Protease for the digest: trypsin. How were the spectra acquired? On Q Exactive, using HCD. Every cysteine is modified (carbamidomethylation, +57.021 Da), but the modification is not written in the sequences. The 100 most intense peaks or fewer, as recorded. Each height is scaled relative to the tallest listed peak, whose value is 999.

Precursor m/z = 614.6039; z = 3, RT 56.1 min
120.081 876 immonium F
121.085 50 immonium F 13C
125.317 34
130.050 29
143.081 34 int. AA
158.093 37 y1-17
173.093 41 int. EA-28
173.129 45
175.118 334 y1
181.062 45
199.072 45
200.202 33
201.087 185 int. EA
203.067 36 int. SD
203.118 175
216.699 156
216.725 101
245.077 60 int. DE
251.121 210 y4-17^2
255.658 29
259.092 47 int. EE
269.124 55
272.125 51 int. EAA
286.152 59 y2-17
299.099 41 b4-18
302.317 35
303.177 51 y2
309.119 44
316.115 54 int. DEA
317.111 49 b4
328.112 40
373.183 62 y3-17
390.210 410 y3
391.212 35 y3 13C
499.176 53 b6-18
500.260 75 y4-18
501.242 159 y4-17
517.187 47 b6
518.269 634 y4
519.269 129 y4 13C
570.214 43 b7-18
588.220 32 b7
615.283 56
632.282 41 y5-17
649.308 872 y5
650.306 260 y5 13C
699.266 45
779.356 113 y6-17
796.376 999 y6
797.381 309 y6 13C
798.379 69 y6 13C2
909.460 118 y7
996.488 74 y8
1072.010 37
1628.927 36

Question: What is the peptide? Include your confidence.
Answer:
* GGSDEAAEESLFMQSQR	very high, 99%

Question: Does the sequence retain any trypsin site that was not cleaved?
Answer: Zero.